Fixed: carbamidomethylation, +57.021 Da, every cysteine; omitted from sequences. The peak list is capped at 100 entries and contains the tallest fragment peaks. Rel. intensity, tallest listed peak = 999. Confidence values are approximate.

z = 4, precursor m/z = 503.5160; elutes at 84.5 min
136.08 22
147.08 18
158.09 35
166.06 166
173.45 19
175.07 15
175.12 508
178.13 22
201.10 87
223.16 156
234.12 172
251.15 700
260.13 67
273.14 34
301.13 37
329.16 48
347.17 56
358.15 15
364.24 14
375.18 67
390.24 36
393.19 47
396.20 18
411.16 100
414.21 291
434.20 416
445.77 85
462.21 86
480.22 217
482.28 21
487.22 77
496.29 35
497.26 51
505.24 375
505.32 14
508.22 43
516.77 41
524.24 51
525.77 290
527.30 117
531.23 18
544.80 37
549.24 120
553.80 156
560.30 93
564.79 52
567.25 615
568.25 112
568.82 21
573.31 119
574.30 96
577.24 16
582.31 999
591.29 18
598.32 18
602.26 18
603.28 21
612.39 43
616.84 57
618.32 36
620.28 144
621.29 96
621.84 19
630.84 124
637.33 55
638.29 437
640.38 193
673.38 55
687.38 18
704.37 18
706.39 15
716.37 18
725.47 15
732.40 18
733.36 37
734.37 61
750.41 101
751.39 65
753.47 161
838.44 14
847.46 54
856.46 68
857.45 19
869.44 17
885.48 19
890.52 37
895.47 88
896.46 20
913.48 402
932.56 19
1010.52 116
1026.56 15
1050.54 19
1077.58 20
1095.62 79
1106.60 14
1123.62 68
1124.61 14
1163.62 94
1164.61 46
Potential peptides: {"LHYLLLHTDGPLASSW(+31.99)R": "fairly confident, 90%"}
Modifications: dioxidation on W16
Monoisotopic mass: 2010.0323 Da
Matched intensity: 59%
Backbone bonds with an ion: 15 of 16
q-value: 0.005
Protein match: Sestrin-2 (SESN2, P58004)
Neutral mass: 2010.035 Da
Matched peaks: [(582.31, "b10^2+"), (251.15, "b2"), (567.25, "y4"), (175.12, "y1"), (638.29, "y5"), (414.21, "b3"), (480.22, "y3"), (640.38, "b5"), (753.47, "b6"), (223.16, "a2"), (553.80, "b9^2+"), (620.28, "y5-H2O"), (630.84, "b11^2+"), (549.24, "y4-H2O"), (573.31, "b10-H2O^2+"), (527.30, "b4"), (411.16, "internal HTDG"), (1163.62, "b10"), (462.21, "y3-H2O"), (445.77, "b7^2+"), (375.18, "y2-H2O"), (734.37, "y13-NH3^2+"), (393.19, "y2"), (612.39, "a5"), (733.36, "y6-H2O"), (301.13, "internal HY"), (890.52, "b7"), (544.80, "b9-H2O^2+"), (390.24, "internal YLL"), (496.29, "b8^2+"), (158.09, "y1-NH3"), (273.14, "internal HY-CO"), (136.08, "Imm-Y"), (621.84, "b11-H2O^2+"), (687.38, "b12^2+"), (396.20, "b3-H2O"), (147.08, "internal SS-CO"), (725.47, "a6"), (175.07, "internal SS"), (1106.60, "b9"), (364.24, "internal LLH")]

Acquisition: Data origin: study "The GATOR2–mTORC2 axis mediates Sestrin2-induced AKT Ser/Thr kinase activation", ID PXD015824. The sample was taken from Homo sapiens. The study asks how Sestrin2 activates AKT in liver cells and whether it acts through GATOR2 and mTORC2. HepG2 cells were transduced with adenovirus expressing GFP (control) or Flag-Sestrin2, and Flag immunoprecipitates were analysed by LC-MS/MS to identify Sestrin2 interaction partners. Experimental condition: strain: HepG2; material: cell lysate; extract: anti-Flag pull-down; time: 24 h after adenovirus. The proteins underwent trypsin digestion. Note that the data were acquired on Orbitrap Fusion with HCD fragmentation.